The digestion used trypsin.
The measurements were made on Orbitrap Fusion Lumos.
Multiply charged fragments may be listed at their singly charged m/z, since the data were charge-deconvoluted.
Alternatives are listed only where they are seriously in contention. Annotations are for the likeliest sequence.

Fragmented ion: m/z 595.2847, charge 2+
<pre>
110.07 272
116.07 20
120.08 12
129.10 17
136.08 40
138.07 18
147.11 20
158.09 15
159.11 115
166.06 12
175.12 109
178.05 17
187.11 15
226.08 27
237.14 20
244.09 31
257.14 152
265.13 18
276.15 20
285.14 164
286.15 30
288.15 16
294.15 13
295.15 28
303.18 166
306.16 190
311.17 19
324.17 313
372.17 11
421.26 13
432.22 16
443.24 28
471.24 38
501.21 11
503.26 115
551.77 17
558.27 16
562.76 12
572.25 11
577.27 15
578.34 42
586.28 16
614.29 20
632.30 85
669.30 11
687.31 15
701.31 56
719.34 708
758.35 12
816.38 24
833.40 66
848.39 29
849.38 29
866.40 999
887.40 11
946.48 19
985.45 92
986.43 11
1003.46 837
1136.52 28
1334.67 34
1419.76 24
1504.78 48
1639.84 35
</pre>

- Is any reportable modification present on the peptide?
  No reportable modification.

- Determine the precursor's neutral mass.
  1188.555 Da, where the mass equals 2 times (m/z − 1.00728).

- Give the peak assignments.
  110.07 is H immonium, 120.08 is F immonium, 158.09 is y1-NH3, 159.11 is a2, 175.12 is y1, 187.11 is b2, 237.14 is int. VH, 257.14 is int. HF-CO, 285.14 is int. HF, 286.15 is y2-NH3, 303.18 is y2, 306.16 is b3-H2O, 324.17 is b3, 372.17 is int. HFS, 432.22 is y3, 443.24 is a4, 471.24 is b4, 501.21 is int. HFSE, 503.26 is y4, 551.77 is y9^2, 558.27 is b5, 586.28 is prec-H2O^2, 614.29 is y5-H2O, 632.30 is y5, 669.30 is b6-H2O, 687.31 is b6, 719.34 is y6, 758.35 is b7, 848.39 is y7-H2O, 849.38 is y7-NH3, 866.40 is y7, 887.40 is b8, 985.45 is y8-H2O, 986.43 is y8-NH3, 1003.46 is y8

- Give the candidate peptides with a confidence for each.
  SVHFSEAEQR
Est. probability: 99%

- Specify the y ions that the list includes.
  y1, y2, y3, y4, y5, y6, y7, y8 and y9.